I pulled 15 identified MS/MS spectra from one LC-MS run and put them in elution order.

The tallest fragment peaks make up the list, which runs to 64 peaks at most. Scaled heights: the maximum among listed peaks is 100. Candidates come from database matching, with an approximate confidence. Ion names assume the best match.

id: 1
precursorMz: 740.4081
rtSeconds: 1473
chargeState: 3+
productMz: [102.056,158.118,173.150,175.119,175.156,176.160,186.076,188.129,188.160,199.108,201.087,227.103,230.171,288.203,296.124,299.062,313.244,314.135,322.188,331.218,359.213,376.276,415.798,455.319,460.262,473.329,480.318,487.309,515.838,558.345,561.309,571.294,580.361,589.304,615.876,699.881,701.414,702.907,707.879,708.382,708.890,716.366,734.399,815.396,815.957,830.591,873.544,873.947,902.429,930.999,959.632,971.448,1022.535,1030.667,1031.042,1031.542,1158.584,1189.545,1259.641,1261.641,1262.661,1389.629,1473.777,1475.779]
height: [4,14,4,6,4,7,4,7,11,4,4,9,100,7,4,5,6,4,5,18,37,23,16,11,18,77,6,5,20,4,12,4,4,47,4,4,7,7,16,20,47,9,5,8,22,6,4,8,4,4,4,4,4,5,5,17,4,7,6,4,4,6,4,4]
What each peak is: 102.06 (Imm-E), 199.11 (internal EP-CO), 201.09 (internal AE), 227.10 (internal EP), 230.17 (cleaved tag), 296.12 (internal PES-H2O), 314.14 (internal PES), 331.22 (a1), 359.21 (b1), 376.28 (y1), 415.80 (y3²⁺), 455.32 (y2-H2O), 460.26 (b2), 473.33 (y2), 480.32 (y4²⁺), 487.31 (internal EK(+229.16)), 515.84 (y5²⁺), 558.35 (internal AEK(+229.16)), 561.31 (a3), 571.29 (b3-H2O), 580.36 (y6²⁺), 589.30 (b3), 615.88 (y7²⁺), 702.91 (y9²⁺), 734.40 (precursor-H2O³⁺), 815.40 (b5), 815.96 (y11²⁺), 830.59 (y3), 873.95 (b12²⁺), 902.43 (b6), 931.00 (y13²⁺), 959.63 (y4), 971.45 (b7-H2O), 1030.67 (y5), 1189.55 (b9), 1389.63 (b11)
Rank 1: (+229.16)-ETEPESSAEAEK(+229.16)PK(+229.16)
Conf.: confident
Calculated mass: 2218.1937 Da
Precursor mass error: +3.9 ppm
Precursor neutral mass: 2218.202 Da

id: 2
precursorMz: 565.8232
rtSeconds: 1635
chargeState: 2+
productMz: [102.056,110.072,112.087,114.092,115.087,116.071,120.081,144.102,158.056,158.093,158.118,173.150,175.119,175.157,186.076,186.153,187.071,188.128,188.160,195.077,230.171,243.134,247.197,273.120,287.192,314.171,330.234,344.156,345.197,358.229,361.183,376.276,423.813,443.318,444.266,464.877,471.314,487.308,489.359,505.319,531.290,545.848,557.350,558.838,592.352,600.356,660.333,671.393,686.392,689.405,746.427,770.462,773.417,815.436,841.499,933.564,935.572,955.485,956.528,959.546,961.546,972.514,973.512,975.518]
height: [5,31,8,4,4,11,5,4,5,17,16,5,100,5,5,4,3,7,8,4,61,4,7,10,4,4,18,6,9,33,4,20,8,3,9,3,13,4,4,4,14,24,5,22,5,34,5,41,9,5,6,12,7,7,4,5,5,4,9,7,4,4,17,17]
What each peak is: 102.06 (Imm-E), 112.09 (Imm-R-NH3), 158.09 (y1-NH3), 175.12 (y1), 187.07 (internal AD), 230.17 (cleaved tag), 243.13 (internal LE), 273.12 (y2-NH3), 314.17 (internal LEA), 330.23 (a1), 344.16 (y3-NH3), 358.23 (b1), 361.18 (y3), 443.32 (a2), 471.31 (b2), 531.29 (y5), 600.36 (b3), 660.33 (y6), 671.39 (b4), 770.46 (b5), 773.42 (y7), 841.50 (b6), 956.53 (b7)
Rank 1: (+229.16)-QLEAVADR
Conf.: confident
Calculated mass: 1129.6294 Da
Precursor mass error: +2.1 ppm
Precursor neutral mass: 1129.632 Da

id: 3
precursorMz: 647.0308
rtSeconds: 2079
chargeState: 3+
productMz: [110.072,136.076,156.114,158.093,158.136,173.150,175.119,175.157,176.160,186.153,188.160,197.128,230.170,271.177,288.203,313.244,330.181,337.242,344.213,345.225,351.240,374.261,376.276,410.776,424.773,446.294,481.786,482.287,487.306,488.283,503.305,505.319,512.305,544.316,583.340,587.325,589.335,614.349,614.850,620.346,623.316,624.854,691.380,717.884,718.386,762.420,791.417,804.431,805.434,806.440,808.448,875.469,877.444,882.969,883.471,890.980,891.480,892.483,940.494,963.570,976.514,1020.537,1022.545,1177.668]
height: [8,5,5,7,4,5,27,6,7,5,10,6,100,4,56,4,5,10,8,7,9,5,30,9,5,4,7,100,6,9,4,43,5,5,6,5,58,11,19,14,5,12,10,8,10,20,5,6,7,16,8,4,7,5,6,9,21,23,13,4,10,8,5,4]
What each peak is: 230.17 (cleaved tag), 344.21 (b1), 351.24 (b2²⁺), 376.28 (y1), 424.77 (b3²⁺), 482.29 (b4²⁺), 487.31 (y2-H2O), 505.32 (y2), 589.34 (b6²⁺), 620.35 (y3), 624.85 (b7²⁺), 691.38 (y4), 717.88 (b9²⁺), 718.39 (b9²⁺ M+1), 762.42 (y5), 877.44 (y6), 963.57 (b4), 976.51 (y7), 1177.67 (b6)
Rank 1: (+229.16)-NK(+229.16)FDVDAADEK(+229.16)
Conf.: confident
Calculated mass: 1938.0667 Da
Precursor mass error: +2.0 ppm
Precursor neutral mass: 1938.071 Da

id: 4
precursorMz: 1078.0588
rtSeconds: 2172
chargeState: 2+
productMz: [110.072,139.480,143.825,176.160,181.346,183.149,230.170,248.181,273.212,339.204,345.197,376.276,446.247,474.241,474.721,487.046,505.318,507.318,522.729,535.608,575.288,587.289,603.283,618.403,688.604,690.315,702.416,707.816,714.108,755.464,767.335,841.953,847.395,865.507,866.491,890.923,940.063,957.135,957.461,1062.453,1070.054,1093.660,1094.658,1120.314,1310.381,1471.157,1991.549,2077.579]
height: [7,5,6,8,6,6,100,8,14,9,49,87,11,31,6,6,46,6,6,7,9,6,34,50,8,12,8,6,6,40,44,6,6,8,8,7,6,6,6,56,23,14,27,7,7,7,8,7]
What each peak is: 110.07 (Imm-H), 230.17 (cleaved tag), 339.20 (internal PLQ), 345.20 (b1), 376.28 (y1), 446.25 (a2), 474.24 (b2), 505.32 (y2), 575.29 (a3), 603.28 (b3), 618.40 (y3), 690.32 (b4), 755.46 (y4), 865.51 (y5-H2O), 866.49 (y5-NH3), 1062.45 (b9), 1093.66 (y7)
Rank 1: (+229.16)-DEESGGGSNPLQHLEK(+229.16)
Conf.: confident
Calculated mass: 2154.0959 Da
Precursor mass error: +3.3 ppm
Precursor neutral mass: 2154.103 Da

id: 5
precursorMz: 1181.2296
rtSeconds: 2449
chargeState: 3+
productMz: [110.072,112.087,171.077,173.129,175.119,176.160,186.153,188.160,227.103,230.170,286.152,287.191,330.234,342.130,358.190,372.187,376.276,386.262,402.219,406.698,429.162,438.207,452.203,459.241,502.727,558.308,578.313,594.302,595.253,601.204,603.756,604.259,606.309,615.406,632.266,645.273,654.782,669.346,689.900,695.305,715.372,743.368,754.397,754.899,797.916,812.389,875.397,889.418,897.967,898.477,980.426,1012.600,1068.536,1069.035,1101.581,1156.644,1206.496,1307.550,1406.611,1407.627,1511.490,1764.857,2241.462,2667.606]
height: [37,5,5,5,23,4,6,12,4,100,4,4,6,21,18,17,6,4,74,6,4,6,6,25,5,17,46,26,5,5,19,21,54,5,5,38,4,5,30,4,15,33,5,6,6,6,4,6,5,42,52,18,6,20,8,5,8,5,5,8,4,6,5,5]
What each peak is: 110.07 (Imm-H), 112.09 (Imm-R-NH3), 175.12 (y1), 227.10 (internal PE), 230.17 (cleaved tag), 286.15 (y2-NH3), 287.19 (b1), 342.13 (internal PED), 372.19 (b5²⁺), 402.22 (b2), 429.16 (internal PEDS), 452.20 (b6²⁺), 459.24 (b3), 502.73 (b7²⁺), 578.31 (a4), 594.30 (y4), 603.76 (b9²⁺), 604.26 (b9²⁺ M+1), 606.31 (b4), 615.41 (internal SGLK(+229.16)), 645.27 (b10-H2O²⁺), 669.35 (y8²⁺), 715.37 (a5), 743.37 (b5), 754.40 (y10²⁺), 754.90 (y10²⁺ M+1), 797.92 (y11²⁺), 897.97 (y13²⁺), 980.43 (y7), 1068.54 (y16²⁺), 1206.50 (b9), 1307.55 (b10), 1406.61 (b11)
Rank 1: (+229.16)-GDGFHC(+57.02)TSDTVPEDSISGLK(+229.16)PC(+57.02)EYQQR
Conf.: confident
Calculated mass: 3540.6655 Da
Precursor mass error: +0.4 ppm
Precursor neutral mass: 3540.667 Da

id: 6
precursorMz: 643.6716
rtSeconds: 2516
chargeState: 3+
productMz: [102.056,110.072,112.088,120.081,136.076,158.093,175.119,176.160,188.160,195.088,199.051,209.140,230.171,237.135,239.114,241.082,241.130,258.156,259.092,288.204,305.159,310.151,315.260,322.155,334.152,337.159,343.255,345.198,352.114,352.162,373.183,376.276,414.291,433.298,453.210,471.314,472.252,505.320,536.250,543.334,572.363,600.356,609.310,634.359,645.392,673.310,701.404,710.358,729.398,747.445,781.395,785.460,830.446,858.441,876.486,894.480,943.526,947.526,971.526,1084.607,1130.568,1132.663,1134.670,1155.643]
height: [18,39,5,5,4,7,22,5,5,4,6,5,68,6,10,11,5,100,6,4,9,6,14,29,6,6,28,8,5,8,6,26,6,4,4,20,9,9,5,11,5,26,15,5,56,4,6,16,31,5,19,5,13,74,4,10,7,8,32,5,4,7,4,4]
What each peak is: 102.06 (Imm-E), 110.07 (Imm-H), 112.09 (Imm-R-NH3), 158.09 (y1-NH3), 175.12 (y1), 230.17 (cleaved tag), 258.16 (y2-CH4SO), 305.16 (y5-CH4SO²⁺), 310.15 (internal ATH), 315.26 (a1), 322.16 (y2), 337.16 (y5²⁺), 343.26 (b1), 352.16 (internal HVD), 373.18 (y3-CH4SO), 453.21 (internal THVD), 471.31 (b2), 472.25 (y4-CH4SO), 536.25 (y4), 572.36 (a3), 600.36 (b3), 609.31 (y5-CH4SO), 673.31 (y5), 701.40 (a4), 710.36 (y6-CH4SO), 729.40 (b4), 781.40 (y7-CH4SO), 830.45 (a5), 858.44 (b5), 894.48 (y8-CH4SO), 943.53 (a6), 971.53 (b6), 1084.61 (b7), 1155.64 (b8)
Rank 1: (+229.16)-LQEEELLATHVDM(+15.99)R
Conf.: confident
Calculated mass: 1927.9876 Da
Precursor mass error: +2.8 ppm
Precursor neutral mass: 1927.993 Da

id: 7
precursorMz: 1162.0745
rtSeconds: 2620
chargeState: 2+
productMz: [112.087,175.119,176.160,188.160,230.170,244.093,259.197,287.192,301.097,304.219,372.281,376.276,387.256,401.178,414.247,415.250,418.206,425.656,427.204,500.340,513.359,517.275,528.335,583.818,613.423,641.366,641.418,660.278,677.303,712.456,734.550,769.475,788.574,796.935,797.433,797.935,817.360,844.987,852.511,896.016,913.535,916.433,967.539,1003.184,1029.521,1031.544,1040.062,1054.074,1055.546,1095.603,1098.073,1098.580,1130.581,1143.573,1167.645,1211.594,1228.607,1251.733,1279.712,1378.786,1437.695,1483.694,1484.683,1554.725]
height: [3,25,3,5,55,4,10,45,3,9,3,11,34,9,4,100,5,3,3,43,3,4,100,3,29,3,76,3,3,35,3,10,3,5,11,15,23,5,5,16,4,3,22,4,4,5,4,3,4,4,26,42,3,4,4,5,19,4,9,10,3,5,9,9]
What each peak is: 112.09 (Imm-R-NH3), 175.12 (y1), 230.17 (cleaved tag), 244.09 (internal DQ), 259.20 (a1), 287.19 (b1), 387.26 (a2), 401.18 (y3-NH3), 415.25 (b2), 418.21 (y3), 500.34 (a3), 517.28 (y4), 528.34 (b3), 613.42 (a4), 641.42 (b4), 660.28 (y5-NH3), 677.30 (y5), 712.46 (b5), 769.48 (b6), 817.36 (y7-CH4SO), 852.51 (b7-CH4SO), 916.43 (y8-CH4SO), 967.54 (b8-CH4SO), 1029.52 (y9-CH4SO), 1031.54 (b8), 1095.60 (b9-CH4SO), 1228.61 (y11-CH4SO), 1378.79 (b12-CH4SO)
Rank 1: (+229.16)-GQLIAGM(+15.99)DQALVGM(+15.99)C(+57.02)VNER
Conf.: confident
Calculated mass: 2322.1333 Da
Precursor mass error: +0.5 ppm
Precursor neutral mass: 2322.134 Da

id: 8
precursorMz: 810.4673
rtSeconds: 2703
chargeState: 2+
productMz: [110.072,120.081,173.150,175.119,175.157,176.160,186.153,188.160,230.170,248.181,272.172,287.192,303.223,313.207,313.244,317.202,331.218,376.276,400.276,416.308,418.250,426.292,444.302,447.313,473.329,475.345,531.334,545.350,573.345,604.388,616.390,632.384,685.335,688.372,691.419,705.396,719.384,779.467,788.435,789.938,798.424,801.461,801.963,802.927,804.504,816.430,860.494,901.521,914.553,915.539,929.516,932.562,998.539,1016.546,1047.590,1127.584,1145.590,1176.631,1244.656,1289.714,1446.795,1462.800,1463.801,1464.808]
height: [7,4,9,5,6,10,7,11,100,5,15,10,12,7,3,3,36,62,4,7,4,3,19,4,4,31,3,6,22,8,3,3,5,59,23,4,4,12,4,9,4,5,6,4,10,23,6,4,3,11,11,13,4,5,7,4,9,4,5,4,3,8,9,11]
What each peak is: 230.17 (cleaved tag), 303.22 (a1), 331.22 (b1), 376.28 (y1), 416.31 (a2), 426.29 (b2-H2O), 444.30 (b2), 475.35 (y2), 545.35 (a3), 573.35 (b3), 604.39 (y3), 688.37 (b4), 691.42 (y4), 788.44 (a5), 798.42 (b5-H2O), 801.46 (precursor-H2O²⁺), 801.96 (precursor-H2O²⁺ M+1), 804.50 (y5), 816.43 (b5), 901.52 (a6), 914.55 (y6-H2O), 915.54 (y6-NH3), 929.52 (b6), 932.56 (y6), 998.54 (b7-H2O), 1016.55 (b7), 1047.59 (y7), 1127.58 (b8-H2O), 1145.59 (b8), 1176.63 (y8), 1244.66 (b9), 1289.71 (y9)
Rank 1: (+229.16)-TLEDQLSEVK(+229.16)
Conf.: confident
Calculated mass: 1618.9183 Da
Precursor mass error: +1.0 ppm
Precursor neutral mass: 1618.920 Da

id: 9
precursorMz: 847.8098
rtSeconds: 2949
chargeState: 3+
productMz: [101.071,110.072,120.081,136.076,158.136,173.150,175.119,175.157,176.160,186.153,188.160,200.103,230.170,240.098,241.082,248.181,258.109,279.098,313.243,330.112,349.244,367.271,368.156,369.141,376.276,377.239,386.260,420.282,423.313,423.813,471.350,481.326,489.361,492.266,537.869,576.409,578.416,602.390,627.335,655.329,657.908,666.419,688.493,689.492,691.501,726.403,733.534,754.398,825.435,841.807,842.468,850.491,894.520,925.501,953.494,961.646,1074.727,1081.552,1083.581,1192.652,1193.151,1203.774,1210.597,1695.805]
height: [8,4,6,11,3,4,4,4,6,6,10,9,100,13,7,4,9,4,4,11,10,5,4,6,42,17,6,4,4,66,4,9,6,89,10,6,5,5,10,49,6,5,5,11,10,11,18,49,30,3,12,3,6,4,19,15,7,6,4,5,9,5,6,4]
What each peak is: 101.07 (Imm-Q), 120.08 (Imm-F), 136.08 (Imm-Y), 200.10 (internal AQ), 230.17 (cleaved tag), 240.10 (internal QE-H2O), 258.11 (internal QE), 279.10 (internal DY), 349.24 (a1), 367.27 (y2²⁺), 376.28 (y1), 377.24 (b1), 423.81 (y3²⁺), 471.35 (internal IK(+229.16)), 481.33 (y4²⁺), 492.27 (b2), 537.87 (y5²⁺), 602.39 (y6²⁺), 627.34 (a3), 655.33 (b3), 657.91 (y7-NH3²⁺), 666.42 (y7²⁺), 726.40 (a4), 733.53 (y2), 754.40 (b4), 825.44 (b5), 841.81 (precursor-H2O³⁺), 850.49 (y10-NH3²⁺), 894.52 (y11²⁺), 925.50 (a6), 953.49 (b6), 961.65 (y4), 1074.73 (y5), 1081.55 (b7), 1083.58 (b14²⁺), 1203.77 (y6), 1210.60 (b8), 1695.81 (b12)
Rank 1: (+229.16)-FDYVAQQEQELDIK(+229.16)K(+229.16)
Conf.: confident
Calculated mass: 2540.4095 Da
Precursor mass error: -0.8 ppm
Precursor neutral mass: 2540.408 Da

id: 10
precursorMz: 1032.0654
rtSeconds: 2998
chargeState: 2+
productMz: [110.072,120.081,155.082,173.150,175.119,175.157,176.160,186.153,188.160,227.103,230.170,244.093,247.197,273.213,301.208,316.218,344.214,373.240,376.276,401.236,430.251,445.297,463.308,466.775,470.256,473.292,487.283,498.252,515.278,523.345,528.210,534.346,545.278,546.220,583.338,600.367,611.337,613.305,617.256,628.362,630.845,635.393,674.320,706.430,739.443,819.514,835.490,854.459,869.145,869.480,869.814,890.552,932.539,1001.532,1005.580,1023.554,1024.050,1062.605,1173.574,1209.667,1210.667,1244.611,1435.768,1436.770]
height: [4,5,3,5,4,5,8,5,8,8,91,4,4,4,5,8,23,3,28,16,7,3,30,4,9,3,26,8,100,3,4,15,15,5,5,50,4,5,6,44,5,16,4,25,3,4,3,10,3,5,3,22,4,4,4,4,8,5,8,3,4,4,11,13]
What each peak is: 120.08 (Imm-F), 227.10 (internal PE), 230.17 (cleaved tag), 244.09 (internal GDA), 316.22 (a1), 344.21 (b1), 373.24 (a2), 376.28 (y1), 401.24 (b2), 445.30 (y2-H2O), 463.31 (y2), 487.28 (a3), 498.25 (b3-NH3), 515.28 (b3), 534.35 (y3), 546.22 (internal PEFGD), 600.37 (a4), 611.34 (b4-NH3), 617.26 (internal PEFGDA), 628.36 (b4), 635.39 (y4), 706.43 (y5), 819.51 (y6), 854.46 (b6), 890.55 (y7), 1001.53 (b7), 1005.58 (y8), 1023.55 (precursor-NH3²⁺), 1024.05 (precursor-NH3²⁺ M+1), 1062.61 (y9), 1173.57 (b9), 1209.67 (y10), 1210.67 (y10 M+1), 1244.61 (b10), 1435.77 (y12), 1436.77 (y12 M+1)
Rank 1: (+229.16)-NGNLPEFGDAIATASK(+229.16)
Conf.: confident
Calculated mass: 2062.1101 Da
Precursor mass error: +3.0 ppm
Precursor neutral mass: 2062.116 Da

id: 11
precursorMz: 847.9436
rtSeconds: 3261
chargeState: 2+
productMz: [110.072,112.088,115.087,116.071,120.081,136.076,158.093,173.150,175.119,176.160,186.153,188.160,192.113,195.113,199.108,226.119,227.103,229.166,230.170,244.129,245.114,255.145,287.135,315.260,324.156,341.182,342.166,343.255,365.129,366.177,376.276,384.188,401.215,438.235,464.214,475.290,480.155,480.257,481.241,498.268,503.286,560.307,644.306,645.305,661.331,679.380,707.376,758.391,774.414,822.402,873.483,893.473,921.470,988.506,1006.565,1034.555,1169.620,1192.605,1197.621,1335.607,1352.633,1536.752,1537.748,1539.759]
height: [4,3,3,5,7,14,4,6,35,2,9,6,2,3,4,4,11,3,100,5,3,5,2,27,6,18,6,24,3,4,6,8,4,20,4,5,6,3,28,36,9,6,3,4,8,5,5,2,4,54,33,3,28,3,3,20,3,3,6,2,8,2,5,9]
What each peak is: 112.09 (Imm-R-NH3), 120.08 (Imm-F), 136.08 (Imm-Y), 158.09 (y1-NH3), 175.12 (y1), 195.11 (internal PP), 199.11 (internal PE-CO), 227.10 (internal PE), 230.17 (cleaved tag), 287.14 (y2-NH3), 315.26 (a1), 324.16 (internal PPE), 343.26 (b1), 365.13 (internal C(+57.02)GF), 384.19 (y3-NH3), 401.22 (y3), 475.29 (a2), 480.16 (internal C(+57.02)GFD), 480.26 (y4-H2O), 481.24 (y4-NH3), 498.27 (y4), 503.29 (b2), 560.31 (b3), 644.31 (y5-NH3), 661.33 (y5), 679.38 (a4), 707.38 (b4), 774.41 (y6), 822.40 (b5), 873.48 (y7), 893.47 (a6), 921.47 (b6), 988.51 (y8), 1006.57 (a7), 1034.56 (b7), 1169.62 (a8), 1192.61 (y10), 1197.62 (b8), 1335.61 (y11-NH3), 1352.63 (y11)
Rank 1: (+229.16)-IC(+57.02)GFDVLYPPER
Conf.: confident
Calculated mass: 1693.8701 Da
Precursor mass error: +1.5 ppm
Precursor neutral mass: 1693.873 Da

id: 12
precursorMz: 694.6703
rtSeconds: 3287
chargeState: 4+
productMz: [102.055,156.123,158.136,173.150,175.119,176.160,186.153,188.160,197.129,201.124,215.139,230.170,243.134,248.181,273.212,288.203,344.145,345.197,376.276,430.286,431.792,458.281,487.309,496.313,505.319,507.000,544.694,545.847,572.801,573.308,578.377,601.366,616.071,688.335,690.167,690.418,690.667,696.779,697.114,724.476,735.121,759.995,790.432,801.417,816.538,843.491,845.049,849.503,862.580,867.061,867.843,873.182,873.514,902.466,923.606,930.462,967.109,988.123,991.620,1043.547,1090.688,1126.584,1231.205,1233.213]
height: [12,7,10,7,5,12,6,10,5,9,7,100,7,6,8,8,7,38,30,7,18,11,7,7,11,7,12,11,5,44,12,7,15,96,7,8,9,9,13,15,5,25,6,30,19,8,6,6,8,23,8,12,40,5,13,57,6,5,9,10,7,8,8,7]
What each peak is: 102.06 (Imm-E), 197.13 (internal LT-H2O), 215.14 (internal LT), 230.17 (cleaved tag), 243.13 (internal LE), 344.15 (internal IDD), 345.20 (b1), 376.28 (y1), 430.29 (a2), 431.79 (y3²⁺), 458.28 (b2), 487.31 (y2-H2O), 496.31 (y4²⁺), 505.32 (y2), 507.00 (y7³⁺), 544.69 (y8³⁺), 545.85 (y5²⁺), 573.31 (b3), 578.38 (y9³⁺), 616.07 (y10³⁺), 688.34 (b4), 690.17 (precursor-H2O⁴⁺), 690.42 (precursor-NH3⁴⁺), 690.67 (precursor-NH3⁴⁺ M+1), 696.78 (y12³⁺), 697.11 (y12³⁺ M+1), 724.48 (y6²⁺), 735.12 (y13³⁺), 760.00 (y7²⁺), 801.42 (b5), 816.54 (y8²⁺), 843.49 (b11²⁺), 862.58 (y3), 867.06 (y9²⁺), 902.47 (a6), 923.61 (y10²⁺), 930.46 (b6), 988.12 (y11²⁺), 991.62 (y4), 1043.55 (b7), 1090.69 (y5), 1126.58 (b8-H2O)
Rank 1: (+229.16)-DIDDLELTLAK(+229.16)VEK(+229.16)EK(+229.16)
Conf.: confident
Calculated mass: 2774.6453 Da
Precursor mass error: +2.5 ppm
Precursor neutral mass: 2774.652 Da

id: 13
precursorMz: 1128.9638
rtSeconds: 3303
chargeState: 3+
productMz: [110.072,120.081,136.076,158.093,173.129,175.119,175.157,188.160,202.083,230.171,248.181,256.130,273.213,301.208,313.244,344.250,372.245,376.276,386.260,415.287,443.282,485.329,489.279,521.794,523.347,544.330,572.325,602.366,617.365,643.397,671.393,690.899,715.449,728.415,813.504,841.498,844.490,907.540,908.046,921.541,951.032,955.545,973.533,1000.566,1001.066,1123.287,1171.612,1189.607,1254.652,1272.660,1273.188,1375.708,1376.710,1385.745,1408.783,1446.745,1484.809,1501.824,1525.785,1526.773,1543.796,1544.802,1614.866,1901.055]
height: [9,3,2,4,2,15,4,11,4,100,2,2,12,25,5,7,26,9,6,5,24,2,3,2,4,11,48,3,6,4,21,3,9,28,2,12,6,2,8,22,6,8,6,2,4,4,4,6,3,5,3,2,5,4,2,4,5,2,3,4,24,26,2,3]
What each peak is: 158.09 (y1-NH3), 175.12 (y1), 202.08 (internal NS), 230.17 (cleaved tag), 256.13 (internal PAS), 273.21 (a1), 301.21 (b1), 344.25 (a2), 372.25 (b2), 415.29 (a3), 443.28 (b3), 489.28 (y4), 544.33 (a4), 572.33 (b4), 602.37 (y5), 643.40 (a5), 671.39 (b5), 715.45 (y6), 728.42 (b6), 813.50 (a7), 841.50 (b7), 844.49 (y7), 921.54 (b14²⁺), 951.03 (y15²⁺), 955.55 (b8), 973.53 (y8), 1000.57 (y16²⁺), 1001.07 (y16²⁺ M+1), 1123.29 (precursor-NH3³⁺), 1171.61 (b10), 1189.61 (y10), 1254.65 (b11-H2O), 1272.66 (b11), 1375.71 (y12), 1385.75 (b12), 1446.75 (y13), 1484.81 (b13), 1525.79 (y14-H2O), 1526.77 (y14-NH3), 1543.80 (y14), 1544.80 (y14 M+1), 1901.06 (y15)
Rank 1: (+229.16)-AAAEVGINSETIVK(+229.16)PASVSEEELLNSIR
Conf.: confident
Calculated mass: 3383.8554 Da
Precursor mass error: +4.2 ppm
Precursor neutral mass: 3383.870 Da

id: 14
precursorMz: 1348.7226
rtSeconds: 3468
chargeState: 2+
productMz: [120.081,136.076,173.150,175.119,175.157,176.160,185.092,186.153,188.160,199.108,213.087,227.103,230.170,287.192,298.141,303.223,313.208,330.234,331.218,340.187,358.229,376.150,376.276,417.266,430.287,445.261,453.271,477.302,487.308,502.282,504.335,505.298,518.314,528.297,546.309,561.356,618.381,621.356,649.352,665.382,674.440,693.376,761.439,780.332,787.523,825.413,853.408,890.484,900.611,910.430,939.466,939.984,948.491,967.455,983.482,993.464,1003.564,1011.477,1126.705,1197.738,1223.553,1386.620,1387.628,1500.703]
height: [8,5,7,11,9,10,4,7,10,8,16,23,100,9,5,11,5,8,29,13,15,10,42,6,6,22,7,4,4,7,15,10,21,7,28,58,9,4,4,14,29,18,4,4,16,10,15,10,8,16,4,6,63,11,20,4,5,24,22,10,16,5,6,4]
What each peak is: 120.08 (Imm-F), 136.08 (Imm-Y), 185.09 (internal PD-CO), 199.11 (internal TP), 213.09 (internal PD), 227.10 (internal PE), 230.17 (cleaved tag), 298.14 (internal APE), 303.22 (a1), 331.22 (b1), 340.19 (internal PEI), 376.15 (internal PDY), 376.28 (y1), 417.27 (a2), 445.26 (b2), 453.27 (internal PEIL), 487.31 (y2-NH3), 504.34 (y2), 518.31 (a3), 528.30 (b3-H2O), 546.31 (b3), 561.36 (y3), 665.38 (a4), 674.44 (y4), 693.38 (b4), 787.52 (y5), 825.41 (a5), 853.41 (b5), 900.61 (y6), 910.43 (b6), 983.48 (a7), 993.46 (b7-H2O), 1011.48 (b7), 1126.71 (y8), 1197.74 (y9), 1223.55 (b9), 1386.62 (b10), 1387.63 (b10 M+1)
Rank 1: (+229.16)-TNTFC(+57.02)GTPDYIAPEILLGQK(+229.16)
Conf.: confident
Calculated mass: 2695.4297 Da
Precursor mass error: +0.4 ppm
Precursor neutral mass: 2695.431 Da

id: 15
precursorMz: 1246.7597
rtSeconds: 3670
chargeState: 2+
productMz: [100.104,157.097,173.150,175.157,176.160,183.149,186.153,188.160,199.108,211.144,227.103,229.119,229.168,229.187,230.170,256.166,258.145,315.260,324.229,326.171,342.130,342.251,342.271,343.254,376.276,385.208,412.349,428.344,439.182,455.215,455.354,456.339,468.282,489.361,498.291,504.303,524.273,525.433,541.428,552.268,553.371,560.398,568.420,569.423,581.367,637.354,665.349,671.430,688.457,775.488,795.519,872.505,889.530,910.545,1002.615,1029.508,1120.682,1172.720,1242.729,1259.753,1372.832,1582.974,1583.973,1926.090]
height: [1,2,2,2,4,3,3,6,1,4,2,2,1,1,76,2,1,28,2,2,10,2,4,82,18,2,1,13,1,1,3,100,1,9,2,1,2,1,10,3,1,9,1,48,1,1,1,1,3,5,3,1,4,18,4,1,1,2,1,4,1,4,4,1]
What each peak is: 183.15 (internal LP-CO), 199.11 (internal PE-CO), 211.14 (internal LP), 227.10 (internal PE), 230.17 (cleaved tag), 258.15 (internal ISG), 315.26 (a1), 324.23 (internal LLP), 326.17 (internal DPL), 342.13 (internal PED), 343.25 (b1), 376.28 (y1), 428.34 (a2), 439.18 (internal PEDP), 455.22 (internal LPED), 456.34 (b2), 468.28 (internal PLISG), 489.36 (y2), 541.43 (a3), 552.27 (internal PEDPL), 560.40 (y3), 569.42 (b3), 581.37 (internal PLISGL), 665.35 (internal PEDPLI), 671.43 (y4-NH3), 688.46 (y4), 775.49 (y5), 795.52 (b5), 872.51 (y6-NH3), 889.53 (y6), 910.55 (b6), 1002.62 (y7), 1120.68 (b8), 1172.72 (y9), 1242.73 (y10-NH3), 1259.75 (y10), 1372.83 (y11), 1582.97 (y13), 1583.97 (y13 M+1)
Rank 1: (+229.16)-LLLPEDPLISGLLNSQALK(+229.16)
Conf.: confident
Calculated mass: 2491.5031 Da
Precursor mass error: +0.7 ppm
Precursor neutral mass: 2491.505 Da

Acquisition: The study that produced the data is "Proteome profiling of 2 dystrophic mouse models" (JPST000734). The sample was prepared from Mus musculus. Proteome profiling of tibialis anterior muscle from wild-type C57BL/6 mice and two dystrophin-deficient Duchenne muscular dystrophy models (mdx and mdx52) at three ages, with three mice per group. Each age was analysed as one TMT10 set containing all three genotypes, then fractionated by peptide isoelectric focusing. Sample conditions: strain: C57BL/6 background; material: tibialis anterior muscle; health: mixed: healthy and Duchenne muscular dystrophy models; multiplexed genotypes: wild type, mdx, mdx52 (3 mice each); fraction: IEF fraction 39. Protease: trypsin. Acquisition: HCD on Q Exactive.